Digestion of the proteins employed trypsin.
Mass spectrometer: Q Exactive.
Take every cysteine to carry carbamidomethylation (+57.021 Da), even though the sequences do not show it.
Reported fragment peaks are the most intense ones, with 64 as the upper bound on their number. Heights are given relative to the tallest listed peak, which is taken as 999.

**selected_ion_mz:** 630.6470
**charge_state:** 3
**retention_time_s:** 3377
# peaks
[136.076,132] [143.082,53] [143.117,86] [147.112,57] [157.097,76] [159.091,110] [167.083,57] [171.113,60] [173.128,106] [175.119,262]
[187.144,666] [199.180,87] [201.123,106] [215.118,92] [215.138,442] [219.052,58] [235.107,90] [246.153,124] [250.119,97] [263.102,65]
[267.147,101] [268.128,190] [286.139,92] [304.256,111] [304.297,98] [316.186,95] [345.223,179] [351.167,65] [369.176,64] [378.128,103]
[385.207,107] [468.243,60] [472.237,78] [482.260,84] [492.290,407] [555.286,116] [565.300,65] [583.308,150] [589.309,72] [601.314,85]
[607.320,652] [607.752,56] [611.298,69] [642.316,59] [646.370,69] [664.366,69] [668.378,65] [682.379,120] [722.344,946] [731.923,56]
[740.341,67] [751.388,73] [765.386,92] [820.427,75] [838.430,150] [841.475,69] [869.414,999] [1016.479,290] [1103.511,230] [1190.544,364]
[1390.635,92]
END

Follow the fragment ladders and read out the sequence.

Neutral mass 1888.919 Da (precursor m/z 630.6470, 3+).

y series (read from the C-terminus; start 19.018, water plus a proton):
y1 175.119: +156.101 = R
y2 246.153: +71.034 = A
y3 345.223: +99.070 = V
y4 492.290: +147.067 = F
y5 607.320: +115.030 = D
y6 722.344: +115.024 = D
y7 869.414: +147.070 = F
y8 1016.479: +147.065 = F
y9 1103.511: +87.032 = S
y10 1190.544: +87.033 = S
Between the last y ion and the whole peptide (MH+): 699.38 = an unread stretch

b-ion series, N-terminus onward, starting at 1.007 (a proton):
b2 215.138: +214.131 = a gap that could be L/I + T
b3 316.186: +101.048 = T
b? 601.314: +285.128 = a gap that could be E + R, or V + W

Between the cleavages of b 601.314 and y 1190.544, by the precursor mass: 99.08 = V

These singly charged ions give only part of the sequence: [gap 214.131]T[gap 285.128]VSSFFDDFVAR.

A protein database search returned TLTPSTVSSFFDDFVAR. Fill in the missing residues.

214.131: TL, 214.132 by calculation
285.128: PST, 285.132 by calculation
The whole peptide comes to 1888.921 Da, against 1888.919 measured.

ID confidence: near certain
Matched peaks: y1 175.119 | y2 246.153 | y3 345.223 | y4 492.290 | y5 607.320 | y6 722.344 | y7 869.414 | y8 1016.479 | y9 1103.511 | y10 1190.544 | b2 215.138 | b3 316.186 | b6 601.314 | y5-H2O 589.309 | b5-H2O 482.260 | b6-H2O 583.308 | b7-H2O 682.379 | a2 187.144 | internal VA-CO 143.117 | internal VA 171.113 | internal TV-CO 173.128 | internal TV 201.123 | internal SF 235.107 | internal FD 263.102 | internal TPS-H2O 268.128 | internal TPS 286.139 | internal FDD 378.128 | internal PSTV 385.207 | internal PSTVS 472.237